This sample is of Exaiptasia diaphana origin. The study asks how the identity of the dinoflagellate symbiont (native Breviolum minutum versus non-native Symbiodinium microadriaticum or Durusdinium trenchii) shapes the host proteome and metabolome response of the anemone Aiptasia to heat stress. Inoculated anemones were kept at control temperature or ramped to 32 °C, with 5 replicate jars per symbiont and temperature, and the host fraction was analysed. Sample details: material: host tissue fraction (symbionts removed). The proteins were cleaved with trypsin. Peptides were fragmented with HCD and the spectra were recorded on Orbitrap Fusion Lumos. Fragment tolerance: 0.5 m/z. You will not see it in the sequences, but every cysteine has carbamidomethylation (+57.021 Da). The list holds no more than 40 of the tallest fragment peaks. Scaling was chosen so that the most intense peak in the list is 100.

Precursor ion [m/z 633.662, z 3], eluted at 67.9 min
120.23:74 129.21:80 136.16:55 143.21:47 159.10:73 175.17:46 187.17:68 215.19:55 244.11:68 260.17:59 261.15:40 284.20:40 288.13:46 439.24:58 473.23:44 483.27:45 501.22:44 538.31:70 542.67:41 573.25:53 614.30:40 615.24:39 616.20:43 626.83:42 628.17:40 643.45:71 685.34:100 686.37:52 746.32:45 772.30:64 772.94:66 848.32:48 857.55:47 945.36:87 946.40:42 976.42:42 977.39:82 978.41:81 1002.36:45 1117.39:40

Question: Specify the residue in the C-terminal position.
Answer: Arginine, written R.

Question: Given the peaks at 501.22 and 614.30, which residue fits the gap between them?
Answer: The peaks are 113.08 apart, matching leucine or isoleucine (L/I) with residue mass 113.08.

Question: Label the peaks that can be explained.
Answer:
m/z 120.23: immonium F
m/z 136.16: immonium Y
m/z 175.17: y1
m/z 187.17: a2
m/z 215.19: b2
m/z 244.11: a3
m/z 439.24: y3
m/z 501.22: b5
m/z 538.31: y4
m/z 614.30: b6
m/z 643.45: y11(2+)
m/z 685.34: y5
m/z 686.37: y5 iso1
m/z 848.32: y6
m/z 945.36: y7
m/z 946.40: y7 iso1
m/z 1002.36: y8
m/z 1117.39: y9

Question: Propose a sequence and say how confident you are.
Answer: ITGQTIPADGPYFVYTR
P(correct): 0.99

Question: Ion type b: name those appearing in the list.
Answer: b2, b5 and b6.

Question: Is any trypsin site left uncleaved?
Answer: It has none.

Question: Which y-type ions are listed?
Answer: y1, y3, y4, y5, y6, y7, y8, y9 and y11.